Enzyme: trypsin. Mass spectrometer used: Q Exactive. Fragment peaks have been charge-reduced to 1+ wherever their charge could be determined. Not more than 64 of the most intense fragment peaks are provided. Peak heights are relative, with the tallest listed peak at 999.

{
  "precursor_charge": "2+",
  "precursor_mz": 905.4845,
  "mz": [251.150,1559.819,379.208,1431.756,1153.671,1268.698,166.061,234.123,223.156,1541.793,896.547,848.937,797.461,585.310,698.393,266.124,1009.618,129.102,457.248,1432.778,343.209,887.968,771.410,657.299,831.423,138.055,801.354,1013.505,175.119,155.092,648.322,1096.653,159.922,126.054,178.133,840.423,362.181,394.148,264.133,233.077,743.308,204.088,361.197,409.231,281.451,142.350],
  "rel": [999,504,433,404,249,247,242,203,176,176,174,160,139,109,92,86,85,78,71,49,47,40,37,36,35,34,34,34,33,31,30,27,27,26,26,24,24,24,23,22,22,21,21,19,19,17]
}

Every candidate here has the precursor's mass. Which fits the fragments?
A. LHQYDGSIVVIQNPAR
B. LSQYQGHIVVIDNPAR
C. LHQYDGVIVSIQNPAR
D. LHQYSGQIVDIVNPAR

Selected: A, LHQYDGSIVVIQNPAR.

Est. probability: 0.99
Marked peaks:
* 175.119 = y1
* 223.156 = a2
* 251.150 = b2
* 266.124 = int. HQ
* 343.209 = y3
* 361.197 = b3-18
* 362.181 = b3-17
* 379.208 = b3
* 457.248 = y4
* 585.310 = y5
* 657.299 = b5
* 698.393 = y6
* 771.410 = y14-18^2+
* 797.461 = y7
* 801.354 = b7
* 840.423 = y15-17^2+
* 848.937 = y15^2+
* 1009.618 = y9
* 1013.505 = b9
* 1096.653 = y10
* 1153.671 = y11
* 1268.698 = y12
* 1431.756 = y13
* 1541.793 = y14-18
* 1559.819 = y14